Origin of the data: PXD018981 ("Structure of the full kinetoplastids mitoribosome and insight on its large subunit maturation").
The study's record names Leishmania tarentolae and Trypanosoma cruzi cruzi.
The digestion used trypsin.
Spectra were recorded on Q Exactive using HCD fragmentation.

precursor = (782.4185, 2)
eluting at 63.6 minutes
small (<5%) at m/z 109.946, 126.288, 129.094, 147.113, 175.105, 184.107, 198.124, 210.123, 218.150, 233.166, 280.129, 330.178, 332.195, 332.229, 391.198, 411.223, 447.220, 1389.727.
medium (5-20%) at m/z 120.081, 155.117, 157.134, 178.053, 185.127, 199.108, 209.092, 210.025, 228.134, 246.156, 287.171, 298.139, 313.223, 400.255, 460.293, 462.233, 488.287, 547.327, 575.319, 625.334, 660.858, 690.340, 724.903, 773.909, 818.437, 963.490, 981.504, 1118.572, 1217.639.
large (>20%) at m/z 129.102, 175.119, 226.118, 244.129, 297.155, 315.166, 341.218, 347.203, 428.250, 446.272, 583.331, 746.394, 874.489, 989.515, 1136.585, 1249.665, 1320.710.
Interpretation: DKALFDKYHVTAR [very high]
Modified residues: none; Elemental formula: C71H110N20O20; Explained intensity: 81%; Source protein: Uncharacterized protein (LtaPh_2710600, A0A640KKI3); Protein positions: 935-947; Organism: Leishmania tarentolae
Fragment annotation:
* 120.081 = imm. F
* 157.134 = int(AL-CO)
* 175.119 = y(1)
* 185.127 = int(AL)
* 226.118 = b(2)-H2O
* 244.129 = b(2)
* 246.156 = y(2)
* 287.171 = a(3)
* 297.155 = b(3)-H2O
* 298.139 = b(3)-NH3
* 313.223 = int(KAL)
* 315.166 = b(3)
* 330.178 = y(3)-NH3
* 332.195 = int(ALF)
* 347.203 = y(3)
* 391.198 = int(FDK)
* 400.255 = a(4)
* 411.223 = b(4)-NH3
* 428.250 = b(4)
* 446.272 = y(4)
* 447.220 = int(ALFD)
* 460.293 = int(KALF)
* 547.327 = a(5)
* 575.319 = b(5)
* 583.331 = y(5)
* 625.334 = y(10)^2+
* 660.858 = y(11)^2+
* 690.340 = b(6)
* 724.903 = y(12)^2+
* 746.394 = y(6)
* 773.909 = p-NH3^2+
* 818.437 = b(7)
* 874.489 = y(7)
* 963.490 = b(8)-H2O
* 981.504 = b(8)
* 989.515 = y(8)
* 1118.572 = b(9)
* 1136.585 = y(9)
* 1217.639 = b(10)
* 1249.665 = y(10)
* 1320.710 = y(11)
* 1389.727 = b(12)